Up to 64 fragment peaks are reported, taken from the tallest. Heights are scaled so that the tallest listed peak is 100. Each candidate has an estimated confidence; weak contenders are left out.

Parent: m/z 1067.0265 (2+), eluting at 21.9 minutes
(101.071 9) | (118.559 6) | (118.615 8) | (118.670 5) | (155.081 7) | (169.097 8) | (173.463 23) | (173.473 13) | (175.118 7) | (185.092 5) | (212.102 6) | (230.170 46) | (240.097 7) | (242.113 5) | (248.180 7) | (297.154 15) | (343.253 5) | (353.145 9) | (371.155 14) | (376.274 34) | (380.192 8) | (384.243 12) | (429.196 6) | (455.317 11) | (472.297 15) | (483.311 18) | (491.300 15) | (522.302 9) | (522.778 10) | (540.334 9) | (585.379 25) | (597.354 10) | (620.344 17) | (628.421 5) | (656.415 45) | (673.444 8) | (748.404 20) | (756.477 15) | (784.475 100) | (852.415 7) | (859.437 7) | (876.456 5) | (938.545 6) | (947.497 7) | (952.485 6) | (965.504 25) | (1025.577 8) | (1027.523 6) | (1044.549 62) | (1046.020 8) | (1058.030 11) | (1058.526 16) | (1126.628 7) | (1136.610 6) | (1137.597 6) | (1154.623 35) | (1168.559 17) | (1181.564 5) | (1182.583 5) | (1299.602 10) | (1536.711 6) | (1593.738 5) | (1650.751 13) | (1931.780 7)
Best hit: (+229.16)-PGVGGPEETDISGGEVFTR
Est. probability: 0.90
Could also be: n/a
Mods: a TMT 6/10/11-plex tag on the N-terminus | Molecular formula: C89[13C]4H146N23[15N]O33 | Theoretical neutral mass: 2132.0589 Da | Precursor error: -9.6 ppm | Share of listed intensity explained: 28% | Bond coverage: 9 of 18 | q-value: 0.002 | Protein: Putative chromatin structure remodeling complex protein (CTHT_0037900, G0S882) | Location: 200-218 | Precursor neutral mass: 2132.038 Da | Order not fixed by the main ion series: P1-G2, P6-E8, T9-D10, S12-E15, V16-T18
Fragment ions:
175.118 → y1 +R
522.302 → y4 +VFT
852.415 → y8
965.504 → y9 +I
1181.564 → y11 +TD
1536.711 → y14 +PEE
1593.738 → y15 +G
1650.751 → y16 +G
384.243 → b2 +(+229.16)-PG
483.311 → b3 +V
540.334 → b4 +G
597.354 → b5 +G
952.485 → b8 +PEE
1168.559 → b10 +TD
947.497 → y9-H2O
455.317 → a3
1058.030 → prec-H2O++
1058.526 → prec-NH3++
212.102 → internal-GGP
230.170 → intact tag

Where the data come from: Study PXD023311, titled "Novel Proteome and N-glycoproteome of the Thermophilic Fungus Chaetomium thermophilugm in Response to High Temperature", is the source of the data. The analysed material came from Thermochaetoides thermophila. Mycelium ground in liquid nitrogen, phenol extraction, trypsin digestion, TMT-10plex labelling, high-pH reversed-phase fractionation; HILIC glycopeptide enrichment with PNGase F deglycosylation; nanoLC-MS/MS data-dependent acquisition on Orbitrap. Sample conditions: strain: CGMCC 3.17990; material: mycelium; medium: CCM medium; time: 3 days growth; temperature: 30, 50 and 55 °C mixed in one TMT set; fraction: 4. enzyme=trypsin. Peptides were fragmented with HCD and the spectra were recorded on Q Exactive Plus.